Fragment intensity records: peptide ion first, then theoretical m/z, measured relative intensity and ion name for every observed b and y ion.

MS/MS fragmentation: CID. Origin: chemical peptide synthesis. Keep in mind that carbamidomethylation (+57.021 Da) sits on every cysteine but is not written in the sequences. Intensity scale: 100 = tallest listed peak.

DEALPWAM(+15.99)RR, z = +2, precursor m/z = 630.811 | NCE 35
245.077 | 9 b2
316.114 | 14 b3
331.220 | 2 y2
368.190 | 1 y5++
416.716 | 5 y6++
429.198 | 3 b4
473.258 | 2 y7++
478.255 | 1 y3
508.777 | 27 y8++
526.251 | 1 b5
543.755 | 2 b9++
549.293 | 1 y4
573.298 | 100 y9++
712.330 | 1 b6
735.372 | 1 y5
783.367 | 1 b7
832.425 | 4 y6
930.403 | 1 b8
945.509 | 1 y7
1016.546 | 1 y8
1086.504 | 3 b9

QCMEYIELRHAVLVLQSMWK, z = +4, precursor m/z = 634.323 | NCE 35
276.136 | 3 y4++
289.096 | 3 b2
333.192 | 14 y2
340.165 | 7 y5++
396.707 | 14 y6++
420.137 | 1 b3
437.913 | 2 y11+++
446.241 | 14 y7++
454.209 | 4 b10+++
464.233 | 11 y3
477.888 | 20 b11+++
489.947 | 2 y12+++
502.784 | 17 y8++
510.911 | 41 b12+++
527.641 | 6 y13+++
548.606 | 40 b13+++
549.180 | 58 b4
551.265 | 66 y4
552.318 | 43 y9++
581.629 | 80 b14+++
608.350 | 28 y15+++
612.281 | 15 b9++
619.323 | 24 b15+++
656.366 | 24 y11++
662.705 | 40 y16+++
679.323 | 100 y5
691.020 | 19 b17+++
705.719 | 11 y17+++
712.243 | 5 b5
716.329 | 19 b11++
734.700 | 6 b18+++
765.863 | 47 b12++
790.958 | 12 y13++
792.407 | 89 y6
822.405 | 55 b13++
825.327 | 6 b6
855.480 | 10 y14++
871.939 | 50 b14++
891.476 | 42 y7
912.022 | 2 y15++
928.482 | 11 b15++
954.370 | 2 b7
992.511 | 2 b16++
1004.560 | 27 y8
1058.075 | 1 y17++
1067.454 | 2 b8
1101.547 | 2 b18++
1103.628 | 3 y9
1123.595 | 1 y18++
1174.665 | 1 y10
1194.587 | 1 b19++
1223.555 | 1 b9

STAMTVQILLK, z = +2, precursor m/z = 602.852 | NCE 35
189.087 | 6 b2
260.124 | 76 b3
260.197 | 76 y2
307.715 | 3 y5++
357.250 | 28 y6++
373.281 | 29 y3
391.165 | 12 b4
407.773 | 1 y7++
473.294 | 9 y8++
486.365 | 35 y4
492.212 | 15 b5
508.812 | 19 y9++
559.336 | 25 y10++
591.281 | 25 b6
614.424 | 34 y5
713.492 | 48 y6
719.339 | 14 b7
814.540 | 81 y7
832.423 | 12 b8
945.507 | 100 b9
945.580 | 100 y8
1016.617 | 52 y9
1058.591 | 54 b10
1117.665 | 1 y10

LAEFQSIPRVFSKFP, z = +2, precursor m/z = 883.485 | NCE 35
263.139 | 1 y2
314.171 | 1 b3
391.234 | 1 y3
461.239 | 1 b4
478.266 | 1 y4
521.788 | 1 b9++
545.824 | 1 y9++
571.322 | 1 b10++
589.298 | 2 b5
589.340 | 2 y10++
625.334 | 1 y5
653.369 | 1 y11++
676.330 | 1 b6
688.372 | 1 b12++
724.403 | 1 y6
726.904 | 2 y12++
752.420 | 9 b13++
789.414 | 4 b7
791.425 | 2 y13++
825.954 | 100 b14++
826.943 | 9 y14++
977.557 | 16 y8
1042.568 | 1 b9
1090.641 | 1 y9
1141.636 | 4 b10
1177.673 | 4 y10
1288.705 | 7 b11
1305.731 | 1 y11
1375.737 | 3 b12
1452.800 | 1 y12
1503.832 | 5 b13
1581.842 | 1 y13
1650.900 | 1 b14

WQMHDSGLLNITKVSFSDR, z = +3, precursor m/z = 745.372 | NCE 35
262.627 | 1 y4++
290.146 | 1 y2
292.126 | 3 b4++
306.143 | 1 y5++
315.145 | 15 b2
377.178 | 3 y3
393.155 | 1 b6++
419.725 | 3 y7++
446.186 | 3 b3
470.248 | 10 y8++
478.208 | 1 b8++
524.246 | 10 y4
526.790 | 6 y9++
583.245 | 20 b4
583.812 | 20 y10++
591.772 | 11 b10++
611.278 | 39 y5
640.354 | 10 y11++
648.314 | 9 b11++
696.896 | 4 y12++
698.271 | 10 b5
698.838 | 10 b12++
710.347 | 49 y6
725.407 | 10 y13++
768.923 | 13 y14++
785.304 | 1 b6
812.419 | 11 b14++
826.436 | 28 y15++
838.442 | 21 y7
842.325 | 2 b7
855.935 | 9 b15++
894.966 | 54 y16++
929.469 | 2 b16++
939.489 | 39 y8
955.409 | 8 b8
960.486 | 100 y17++
1024.515 | 4 y18++
1030.499 | 27 b18++
1052.573 | 8 y9
1068.493 | 7 b9
1166.616 | 8 y10
1182.536 | 11 b10
1279.700 | 4 y11
1295.620 | 8 b11
1392.785 | 1 y12
1396.668 | 5 b12
1449.806 | 1 y13
1536.838 | 1 y14
1651.865 | 1 y15

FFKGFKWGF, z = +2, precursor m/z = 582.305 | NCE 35
166.086 | 1 y1
223.108 | 4 y2
269.145 | 1 y4++
295.144 | 11 b2
314.168 | 1 b5++
371.190 | 1 y6++
378.216 | 1 b6++
409.187 | 9 y3
423.239 | 5 b3
435.237 | 86 y7++
471.255 | 16 b7++
480.261 | 8 b4
499.766 | 15 b8++
508.771 | 41 y8++
537.282 | 14 y4
627.329 | 13 b5
684.350 | 12 y5
741.372 | 100 y6
755.424 | 16 b6
869.467 | 58 y7
941.503 | 5 b7
998.525 | 4 b8
1016.535 | 3 y8

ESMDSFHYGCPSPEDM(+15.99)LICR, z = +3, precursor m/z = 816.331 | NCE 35
281.163 | 1 y4++
335.150 | 12 y2
348.122 | 1 b3
354.680 | 1 y5++
412.194 | 2 y6++
448.234 | 10 y3
463.149 | 2 b4
525.241 | 100 y8++
550.181 | 2 b5
561.318 | 6 y4
568.757 | 2 y9++
617.284 | 94 y10++
656.242 | 2 b11++
697.250 | 15 b6
697.299 | 15 y11++
699.758 | 29 b12++
708.353 | 9 y5
725.810 | 6 y12++
748.284 | 1 b13++
807.341 | 27 y13++
823.380 | 7 y6
834.309 | 3 b7
870.319 | 5 b15++
875.871 | 7 y14++
943.837 | 2 b16++
949.405 | 8 y15++
952.423 | 6 y7
992.921 | 15 y16++
997.372 | 4 b8
1000.379 | 7 b17++
1049.475 | 91 y8
1050.435 | 55 y17++
1054.393 | 5 b9
1056.921 | 9 b18++
1115.955 | 14 y18++
1136.507 | 9 y9
1136.936 | 9 b19++
1159.471 | 2 y19++
1214.424 | 24 b10
1233.560 | 13 y10
1393.591 | 1 y11
1398.509 | 12 b12
1450.612 | 1 y12
1624.604 | 1 b14
1739.631 | 1 b15

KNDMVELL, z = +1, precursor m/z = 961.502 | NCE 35
358.172 | 4 b3
374.229 | 1 y3
473.297 | 3 y4
489.213 | 4 b4
588.281 | 26 b5
604.337 | 1 y5
717.324 | 30 b6
719.364 | 1 y6
830.408 | 100 b7
833.407 | 2 y7

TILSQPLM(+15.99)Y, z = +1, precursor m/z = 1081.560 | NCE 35
328.223 | 1 b3
329.117 | 5 y2
415.255 | 1 b4
442.201 | 2 y3
539.253 | 100 y4
543.314 | 2 b5
640.366 | 1 b6
667.312 | 7 y5
753.451 | 4 b7
754.344 | 12 y6
867.428 | 15 y7
900.486 | 17 b8
980.512 | 1 y8

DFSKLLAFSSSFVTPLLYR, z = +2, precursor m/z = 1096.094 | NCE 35
338.182 | 3 y2
350.135 | 3 b3
451.266 | 3 y3
478.230 | 6 b4
505.271 | 3 b9++
548.313 | 6 y9++
564.350 | 10 y4
591.314 | 10 b5
592.303 | 10 b11++
635.346 | 14 y11++
661.403 | 56 y5
665.838 | 12 b12++
704.398 | 21 b6
715.372 | 8 b13++
744.398 | 7 y13++
762.451 | 65 y6
775.435 | 33 b7
800.940 | 11 y14++
814.422 | 12 b15++
857.482 | 20 y15++
861.519 | 35 y7
921.530 | 21 y16++
922.503 | 39 b8
927.506 | 15 b17++
1008.588 | 76 y8
1009.038 | 76 b18++
1009.535 | 53 b9
1038.580 | 100 y18++
1182.652 | 29 y10
1183.599 | 14 b11
1269.684 | 56 y11
1330.668 | 17 b12
1416.752 | 38 y12
1429.736 | 21 b13
1487.789 | 53 y13
1530.784 | 22 b14
1600.873 | 30 y14
1627.837 | 3 b15
1713.957 | 7 y15
1740.921 | 7 b16
1854.005 | 5 b17
1929.084 | 3 y17

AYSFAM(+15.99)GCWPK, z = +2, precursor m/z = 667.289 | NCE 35
235.108 | 11 b2
244.166 | 23 y2
322.140 | 11 b3
324.152 | 1 y5++
397.670 | 1 y6++
430.245 | 20 y3
433.188 | 7 y7++
469.208 | 2 b4
506.723 | 12 y8++
540.245 | 8 b5
550.239 | 100 y9++
590.276 | 8 y4
631.770 | 5 y10++
647.297 | 47 y5
687.281 | 12 b6
744.302 | 4 b7
794.332 | 46 y6
865.370 | 55 y7
904.333 | 13 b8
1012.438 | 27 y8
1090.412 | 31 b9
1099.470 | 42 y9
1187.465 | 3 b10
1262.533 | 1 y10

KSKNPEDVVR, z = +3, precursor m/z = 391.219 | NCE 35
175.119 | 4 y1
187.132 | 1 y3++
216.134 | 5 b2
244.645 | 1 y4++
274.187 | 6 y2
278.166 | 1 b5++
309.166 | 1 y5++
342.687 | 16 b6++
344.229 | 4 b3
357.693 | 28 y6++
373.256 | 22 y3
400.201 | 3 b7++
414.714 | 3 y7++
458.272 | 3 b4
478.762 | 5 y8++
488.283 | 30 y4
499.269 | 6 b9++
522.278 | 100 y9++
555.325 | 1 b5
617.325 | 2 y5
684.367 | 1 b6
714.378 | 7 y6
799.394 | 1 b7
828.421 | 6 y7
898.463 | 1 b8

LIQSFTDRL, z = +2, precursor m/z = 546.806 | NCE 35
227.175 | 21 b2
288.203 | 8 y2
326.177 | 1 y5++
355.234 | 19 b3
403.230 | 32 y3
433.722 | 71 y7++
442.266 | 7 b4
481.259 | 100 b8++
490.264 | 29 y8++
504.278 | 56 y4
589.334 | 14 b5
651.346 | 17 y5
690.382 | 9 b6
738.378 | 50 y6
805.409 | 3 b7
866.437 | 62 y7
961.510 | 9 b8
979.521 | 2 y8

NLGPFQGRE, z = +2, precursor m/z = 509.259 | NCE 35
148.060 | 1 y1
228.134 | 30 b2
245.124 | 1 y4++
285.156 | 12 b3
304.162 | 1 y2
318.659 | 1 y5++
361.183 | 11 y3
367.185 | 6 y6++
382.208 | 1 b4
395.696 | 34 y7++
435.733 | 5 b8++
452.238 | 14 y8++
489.242 | 4 y4
529.277 | 1 b5
636.310 | 2 y5
657.336 | 4 b6
714.357 | 1 b7
733.363 | 36 y6
790.384 | 100 y7
870.458 | 1 b8
903.468 | 1 y8